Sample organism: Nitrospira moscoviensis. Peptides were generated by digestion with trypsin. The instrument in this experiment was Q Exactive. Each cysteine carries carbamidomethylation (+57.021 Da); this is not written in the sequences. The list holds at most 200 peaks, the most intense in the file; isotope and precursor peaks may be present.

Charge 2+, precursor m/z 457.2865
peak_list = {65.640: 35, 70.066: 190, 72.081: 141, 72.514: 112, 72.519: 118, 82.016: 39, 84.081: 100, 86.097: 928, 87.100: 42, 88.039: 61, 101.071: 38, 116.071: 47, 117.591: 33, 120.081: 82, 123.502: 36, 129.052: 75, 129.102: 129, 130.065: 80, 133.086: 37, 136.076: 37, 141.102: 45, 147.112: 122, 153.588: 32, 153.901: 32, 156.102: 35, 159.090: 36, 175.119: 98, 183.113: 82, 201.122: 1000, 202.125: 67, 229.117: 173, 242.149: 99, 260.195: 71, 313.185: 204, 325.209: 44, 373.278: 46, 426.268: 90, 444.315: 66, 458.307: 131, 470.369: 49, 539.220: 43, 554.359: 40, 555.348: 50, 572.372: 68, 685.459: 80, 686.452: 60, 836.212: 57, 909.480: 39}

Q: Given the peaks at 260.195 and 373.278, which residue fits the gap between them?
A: A difference of 113.083 is observed; it matches leucine or isoleucine (L/I), residue mass 113.084.

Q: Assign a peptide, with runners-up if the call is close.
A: DLLQALLK
Conf.: near certain, 99%

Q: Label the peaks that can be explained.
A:
201.122	a2
86.097	Imm-L/I
313.185	internal-LQA
229.117	b2
129.102	y1-H2O
147.112	y1
84.081	Imm-K-NH3
242.149	internal-LQ
426.268	internal-LLQA
685.459	y6
260.195	y2
572.372	y5
202.125	a2 13C
444.315	y4
88.039	a1
555.348	y5-NH3
373.278	y3
87.100	Imm-L/I 13C
101.071	Imm-Q

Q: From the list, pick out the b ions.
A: b2.

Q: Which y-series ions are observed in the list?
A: y1, y2, y3, y4, y5 and y6.